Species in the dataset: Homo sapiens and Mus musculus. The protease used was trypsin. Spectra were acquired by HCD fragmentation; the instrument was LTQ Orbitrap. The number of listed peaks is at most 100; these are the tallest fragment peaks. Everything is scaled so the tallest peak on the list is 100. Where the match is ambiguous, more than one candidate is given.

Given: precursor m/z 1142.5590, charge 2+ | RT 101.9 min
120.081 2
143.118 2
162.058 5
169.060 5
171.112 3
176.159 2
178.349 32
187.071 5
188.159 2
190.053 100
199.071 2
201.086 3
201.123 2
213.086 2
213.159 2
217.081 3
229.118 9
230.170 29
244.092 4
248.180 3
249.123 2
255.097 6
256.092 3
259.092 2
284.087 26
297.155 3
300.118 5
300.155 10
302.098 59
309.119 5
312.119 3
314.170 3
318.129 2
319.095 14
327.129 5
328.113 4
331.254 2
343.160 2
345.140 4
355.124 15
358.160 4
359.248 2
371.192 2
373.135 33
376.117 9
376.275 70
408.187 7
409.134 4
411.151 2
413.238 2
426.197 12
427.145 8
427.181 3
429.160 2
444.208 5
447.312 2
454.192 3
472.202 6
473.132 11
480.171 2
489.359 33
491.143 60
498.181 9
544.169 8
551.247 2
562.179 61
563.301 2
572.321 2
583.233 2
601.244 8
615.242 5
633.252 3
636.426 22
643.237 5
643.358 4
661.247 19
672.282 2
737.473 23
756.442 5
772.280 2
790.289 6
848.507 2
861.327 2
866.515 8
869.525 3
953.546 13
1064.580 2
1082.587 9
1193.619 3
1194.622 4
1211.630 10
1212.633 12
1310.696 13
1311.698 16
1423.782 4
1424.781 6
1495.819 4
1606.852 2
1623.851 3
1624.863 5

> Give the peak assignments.
y(1)+ (376.275) | y(2)+ (489.359) | y(3)+ (636.426) | y(4)+ (737.473) | y(5)+ (866.515) | y(6)+ (953.546) | y(7)+ (1082.587) | y(8)+ (1211.630) | y(9)+ (1310.696) | y(10)+ (1423.782) | y(12)+ (1623.851) | b(1)+ (190.053) | b(2)+ (319.095) | b(3)+ (376.117) | b(4)+ (491.143) | b(5)+ (562.179) | b(6)+ (661.247) | b(7)+ (790.289) | b(8)+ (861.327) | y(1)-NH3+ (359.248) | y(5)-H2O+ (848.507) | y(7)-H2O+ (1064.580) | y(8)-H2O+ (1193.619) | b(2)-CH4SO+ (255.097) | b(3)-CH4SO+ (312.119) | b(4)-CH4SO+ (427.145) | b(4)-H2O+ (473.132) | b(5)-CH4SO+ (498.181) | b(5)-H2O+ (544.169) | b(6)-H2O+ (643.237) | b(7)-H2O+ (772.280) | a(1)+ (162.058) | a(6)+ (633.252) | internal-AV-CO (143.118) | internal-EG-H2O (169.060) | internal-AV (171.112) | internal-EG (187.071) | internal-ES-H2O (199.071) | internal-EA (201.086) | internal-VE-CO (201.123) | internal-IV (213.159) | internal-ES (217.081) | internal-VE (229.118) | internal-GDA (244.092) | internal-TF (249.123) | internal-EE (259.092) | internal-EGD-H2O (284.087) | internal-SET-H2O (300.118) | internal-AVE (300.155) | internal-EGD (302.098) | internal-EAI (314.170) | internal-SET (318.129) | internal-GDAV (343.160) | internal-VEE (358.160) | internal-AVEA (371.192) | internal-EGDA (373.135) | internal-VEAI (413.238) | imm(F) (120.081) | cleaved tag (230.170) | y(8)-H2O+ isotope (1194.622) | y(8)+ isotope (1212.633) | y(9)+ isotope (1311.698) | y(10)+ isotope (1424.781) | y(12)+ isotope (1624.863)

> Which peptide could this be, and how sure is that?
[Acetyl]-M[Oxidation]EGDAVEAIVEESETFIK[TMT6plex]
Assignment confidence: 0.99
Lower-ranked matches: none

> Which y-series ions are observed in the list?
y1, y2, y3, y4, y5, y6, y7, y8, y9, y10 and y12.

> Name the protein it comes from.
Transcriptional repressor CTCF (CTCF, P49711, Homo sapiens), residues 1 to 18.

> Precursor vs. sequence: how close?
Error in ppm: +0.2 (calculated m/z 1142.5588).

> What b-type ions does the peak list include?
b1, b2, b3, b4, b5, b6, b7 and b8.